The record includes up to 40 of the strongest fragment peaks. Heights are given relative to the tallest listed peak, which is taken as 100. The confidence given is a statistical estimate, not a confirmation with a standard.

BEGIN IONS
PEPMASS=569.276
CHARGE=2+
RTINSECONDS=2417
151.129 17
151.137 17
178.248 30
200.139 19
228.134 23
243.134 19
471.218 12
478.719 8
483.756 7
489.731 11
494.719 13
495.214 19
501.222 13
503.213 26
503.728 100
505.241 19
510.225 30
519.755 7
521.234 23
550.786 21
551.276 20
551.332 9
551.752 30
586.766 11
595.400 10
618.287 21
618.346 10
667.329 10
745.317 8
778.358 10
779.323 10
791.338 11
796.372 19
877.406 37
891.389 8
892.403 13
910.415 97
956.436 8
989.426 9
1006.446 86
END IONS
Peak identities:
mz,ion
667.329,y5
796.372,y6 +E
910.415,y7 +N
228.134,b2 +NL
471.218,b4 +NE
877.406,b7 +KDY
1006.446,b8 +E
503.728,b8++
243.134,y2-H2O
778.358,y6-H2O
892.403,y7-H2O
989.426,b8-NH3
494.719,b8-H2O++
495.214,b8-NH3++
200.139,a2
Ranking:
  NLNEKDYEL: 0.99
Modifications: none | Chemical formula: C49H76N12O19 | Theoretical neutral mass: 1136.5350 Da | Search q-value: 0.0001 | Protein: Serotransferrin (TF, P02787) | Position in protein: 572-580 | Taxon: Homo sapiens | Residues whose order the peaks leave open: N1-L2, K5-Y7

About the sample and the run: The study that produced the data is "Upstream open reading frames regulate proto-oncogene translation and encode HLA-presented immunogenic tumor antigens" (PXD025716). Derived from Homo sapiens. Experimental condition: material: CD34-enriched hematopoietic progenitor cells from mobilized blood; clinical group: benign (no hematological malignancy); extract: HLA class I peptides (W6/32 immunoaffinity); method: nano-LC-MS/MS, Orbitrap Fusion Lumos, CID, positive. No protease was added before measurement. The spectra were recorded with CID fragmentation.